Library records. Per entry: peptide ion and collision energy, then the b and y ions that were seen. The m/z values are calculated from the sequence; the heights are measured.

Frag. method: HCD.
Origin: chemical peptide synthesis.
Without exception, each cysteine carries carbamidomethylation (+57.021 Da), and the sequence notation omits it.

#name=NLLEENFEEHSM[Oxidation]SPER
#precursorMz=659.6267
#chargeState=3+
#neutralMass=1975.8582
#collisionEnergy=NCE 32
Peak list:
175.119 (29) = y1+
228.134 (100) = b2+
304.162 (2) = y2+
341.218 (53) = b3+
401.214 (34) = y3+
430.190 (13) = y7++
470.261 (4) = b4+
488.246 (27) = y4+
494.711 (8) = y8++
559.233 (8) = y9++
599.304 (1) = b5+
632.767 (25) = y10++
635.282 (12) = y5+
689.788 (35) = y11++
722.314 (66) = y6+
745.317 (27) = b12++
754.310 (46) = y12++
818.831 (67) = y13++
859.373 (37) = y7+
875.373 (85) = y14++
988.415 (26) = y8+
1117.458 (20) = y9+
1264.526 (9) = y10+
1378.569 (3) = y11+
1507.612 (2) = y12+

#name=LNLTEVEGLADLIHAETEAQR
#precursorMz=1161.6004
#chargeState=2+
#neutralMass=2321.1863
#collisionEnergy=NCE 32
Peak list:
175.119 (14) = y1+
228.134 (23) = b2+
341.218 (6) = b3+
374.215 (6) = y3+
442.266 (5) = b4+
571.309 (9) = b5+
604.305 (9) = y5+
670.377 (8) = b6+
733.348 (8) = y6+
762.394 (7) = y14++
804.385 (19) = y7+
826.916 (100) = y15++
856.441 (3) = b8+
876.450 (4) = y16++
910.475 (7) = b17++
941.444 (40) = y8+
969.525 (3) = b9+
991.495 (8) = y18++
1048.037 (3) = y19++
1054.528 (13) = y9+
1155.589 (3) = b11+
1167.612 (14) = y10+
1268.673 (3) = b12+
1282.639 (12) = y11+
1353.676 (20) = y12+
1466.760 (7) = y13+
1523.781 (21) = y14+
1652.824 (88) = y15+
1751.892 (7) = y16+

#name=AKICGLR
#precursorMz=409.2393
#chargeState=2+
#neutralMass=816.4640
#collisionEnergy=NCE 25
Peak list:
175.119 (7) = y1+
200.139 (29) = b2+
288.203 (1) = y2+
309.673 (3) = y5++
313.223 (10) = b3+
345.224 (8) = y3+
373.721 (29) = y6++
473.254 (1) = b4+
505.255 (49) = y4+
530.276 (1) = b5+
618.339 (100) = y5+
643.360 (1) = b6+
746.434 (1) = y6+

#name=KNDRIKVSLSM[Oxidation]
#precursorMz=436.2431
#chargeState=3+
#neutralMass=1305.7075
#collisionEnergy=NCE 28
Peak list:
166.053 (100) = y1+
253.085 (33) = y2+
358.172 (3) = b3+
378.230 (2) = b6++
397.228 (11) = y7++
427.764 (3) = b7++
471.280 (10) = b8++
475.279 (3) = y8++
527.822 (75) = b9++
571.338 (87) = b10++
589.814 (31) = y10++
627.357 (3) = b5+

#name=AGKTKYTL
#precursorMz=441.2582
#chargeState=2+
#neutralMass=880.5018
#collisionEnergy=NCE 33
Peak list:
129.066 (27) = b2+
132.102 (100) = y1+
233.150 (67) = y2+
257.161 (16) = b3+
325.187 (8) = b6++
358.208 (33) = b4+
375.711 (36) = b7++
377.229 (21) = y6++
396.213 (11) = y3+
405.740 (64) = y7++
486.303 (18) = b5+
524.308 (17) = y4+
625.356 (85) = y5+
649.367 (26) = b6+
750.414 (19) = b7+
753.451 (21) = y6+
810.472 (23) = y7+

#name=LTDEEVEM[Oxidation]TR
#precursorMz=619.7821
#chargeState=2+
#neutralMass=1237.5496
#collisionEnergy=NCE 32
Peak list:
175.119 (14) = y1+
215.139 (53) = b2+
276.167 (14) = y2+
326.160 (3) = y5++
330.166 (16) = b3+
390.681 (1) = y6++
423.202 (24) = y3+
459.209 (9) = b4+
512.716 (1) = y8++
552.245 (77) = y4+
563.240 (2) = y9++
588.251 (4) = b5+
651.313 (75) = y5+
687.320 (1) = b6+
780.356 (58) = y6+
909.398 (43) = y7+
1024.425 (100) = y8+
1125.473 (33) = y9+

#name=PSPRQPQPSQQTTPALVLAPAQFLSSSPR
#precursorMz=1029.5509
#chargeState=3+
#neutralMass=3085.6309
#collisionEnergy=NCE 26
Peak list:
175.119 (1) = y1+
185.092 (3) = b2+
272.172 (3) = y2+
282.145 (1) = b3+
359.204 (2) = y3+
396.212 (1) = b7++
438.246 (2) = b4+
446.236 (2) = y4+
461.243 (1) = y8++
488.254 (1) = b9++
533.268 (7) = y5+
545.288 (26) = y10++
552.283 (2) = b10++
566.305 (5) = b5+
580.807 (8) = y11++
616.313 (7) = b11++
637.349 (2) = y12++
646.352 (5) = y6+
663.357 (1) = b6+
666.836 (7) = b12++
717.360 (28) = b13++
765.887 (5) = b14++
791.416 (18) = b7+
793.420 (8) = y7+
801.405 (18) = b15++
827.470 (10) = y16++
857.947 (37) = b16++
877.994 (1) = y17++
888.469 (1) = b8+
907.481 (49) = b17++
921.479 (4) = y8+
964.023 (28) = b18++
975.501 (2) = b9+
992.516 (4) = y9+
999.542 (38) = b19++
1083.587 (1) = b21++
1089.569 (100) = y10+
1103.559 (4) = b10+
1148.618 (3) = y22++
1160.606 (38) = y11+
1231.618 (4) = b11+
1273.690 (31) = y12+
1332.666 (2) = b12+
1372.758 (14) = y13+
1433.713 (8) = b13+
1451.780 (1) = y27++
1485.842 (5) = y14+
1556.880 (1) = y15+
1601.803 (1) = b15+
1653.932 (13) = y16+
1754.980 (1) = y17+
1813.956 (1) = b17+
1998.077 (1) = b19+

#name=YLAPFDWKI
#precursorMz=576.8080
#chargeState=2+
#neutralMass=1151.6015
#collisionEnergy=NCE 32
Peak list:
132.102 (5) = y1+
260.197 (15) = y2+
277.155 (100) = b2+
348.192 (13) = b3+
403.216 (22) = y6++
438.734 (7) = y7++
446.276 (24) = y3+
561.303 (12) = y4+
708.372 (11) = y5+
805.424 (60) = y6+
876.461 (58) = y7+
989.545 (8) = y8+

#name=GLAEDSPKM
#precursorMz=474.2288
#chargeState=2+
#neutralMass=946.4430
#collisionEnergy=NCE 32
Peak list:
150.058 (6) = y1+
171.113 (56) = b2+
242.150 (13) = b3+
278.153 (13) = y2+
353.657 (1) = y6++
371.193 (1) = b4+
375.206 (60) = y3+
389.176 (2) = y7++
399.703 (1) = b8++
445.718 (1) = y8++
462.238 (25) = y4+
573.251 (1) = b6+
577.265 (33) = y5+
706.308 (31) = y6+
777.345 (100) = y7+

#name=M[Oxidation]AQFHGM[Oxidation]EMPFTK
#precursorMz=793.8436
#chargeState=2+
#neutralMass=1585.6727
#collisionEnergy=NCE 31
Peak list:
147.113 (59) = y1+
219.080 (32) = b2+
248.160 (79) = y2+
347.138 (70) = b3+
492.282 (100) = y4+
547.244 (22) = y9++
548.206 (25) = b9++
631.266 (18) = b5+
720.326 (19) = y12++
956.422 (79) = y8+
1093.480 (36) = y9+
1095.406 (31) = b9+

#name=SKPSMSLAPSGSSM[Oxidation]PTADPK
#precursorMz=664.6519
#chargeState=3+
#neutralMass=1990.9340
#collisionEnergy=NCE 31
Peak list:
147.113 (7) = y1+
157.097 (6) = b3++
216.134 (13) = b2+
244.166 (100) = y2+
309.649 (1) = b6++
313.187 (1) = b3+
314.669 (3) = y6++
359.193 (5) = y3+
366.191 (1) = b7++
388.186 (1) = y7++
401.710 (1) = b8++
430.230 (2) = y4+
431.702 (1) = y8++
450.236 (1) = b9++
522.263 (2) = b11++
531.260 (5) = b5+
565.779 (1) = b12++
595.772 (27) = y12++
618.292 (9) = b6+
628.330 (61) = y6+
631.290 (3) = y13++
731.376 (11) = b7+
775.365 (6) = y7+
802.413 (31) = b8+
862.398 (6) = y8+
949.430 (4) = y9+
986.498 (2) = b10+
1006.451 (5) = y10+
1043.519 (2) = b11+
1093.483 (6) = y11+
1190.536 (9) = y12+
1217.583 (1) = b13+
1364.618 (2) = b14+

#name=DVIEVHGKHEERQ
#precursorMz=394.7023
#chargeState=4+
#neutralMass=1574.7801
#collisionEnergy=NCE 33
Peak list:
147.076 (5) = y1+
215.103 (16) = b2+
303.178 (7) = y2+
340.837 (26) = y8+++
347.182 (1) = b6++
349.664 (29) = y5++
373.860 (24) = y9+++
413.712 (3) = y6++
416.874 (12) = y10+++
425.211 (1) = b11+++
432.220 (19) = y3+
442.223 (36) = y7++
454.569 (34) = y11+++
510.752 (100) = y8++
560.286 (60) = y9++
561.263 (30) = y4+
624.808 (60) = y10++
698.322 (24) = y5+
826.417 (7) = y6+
883.438 (25) = y7+
1020.497 (2) = y8+

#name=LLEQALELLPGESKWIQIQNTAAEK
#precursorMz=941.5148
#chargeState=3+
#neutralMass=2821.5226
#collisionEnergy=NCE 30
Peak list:
147.113 (4) = y1+
227.175 (25) = b2+
276.155 (4) = y2+
347.193 (9) = y3+
356.218 (21) = b3+
418.230 (5) = y4+
484.277 (6) = b4+
519.277 (4) = y5+
555.314 (20) = b5+
633.320 (7) = y6+
668.398 (10) = b6+
715.394 (1) = y12++
758.910 (5) = y13++
761.379 (13) = y7+
797.440 (15) = b7+
823.431 (2) = y14++
851.942 (4) = y15++
874.463 (11) = y8+
900.468 (100) = y16++
910.524 (11) = b8+
957.010 (26) = y17++
1002.521 (13) = y9+
1013.552 (14) = y18++
1023.608 (3) = b9+
1078.073 (17) = y19++
1115.605 (10) = y10+
1134.615 (15) = y20++
1152.634 (2) = b20++
1170.134 (10) = y21++
1234.163 (3) = y22++
1298.684 (4) = y23++
1301.685 (10) = y11+
1429.780 (2) = y12+
1516.812 (3) = y13+
1799.929 (10) = y16+

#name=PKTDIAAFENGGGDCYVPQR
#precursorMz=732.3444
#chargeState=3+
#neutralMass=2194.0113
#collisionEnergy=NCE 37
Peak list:
175.119 (17) = y1+
200.619 (6) = y3++
226.155 (10) = b2+
303.178 (5) = y2+
327.203 (2) = b3+
400.230 (100) = y3+
411.700 (1) = y6++
442.230 (8) = b4+
487.253 (1) = b9++
499.299 (21) = y4+
544.275 (2) = b10++
555.314 (6) = b5+
626.351 (10) = b6+
662.362 (18) = y5+
687.320 (2) = b14++
697.388 (15) = b7+
822.393 (19) = y6+
844.456 (7) = b8+
937.420 (5) = y7+
973.499 (4) = b9+
994.441 (7) = y8+
1051.463 (9) = y9+
1087.542 (2) = b10+
1108.484 (11) = y10+
1222.527 (7) = y11+
1258.606 (1) = b13+
1351.570 (2) = y12+
1373.633 (1) = b14+
1533.664 (1) = b15+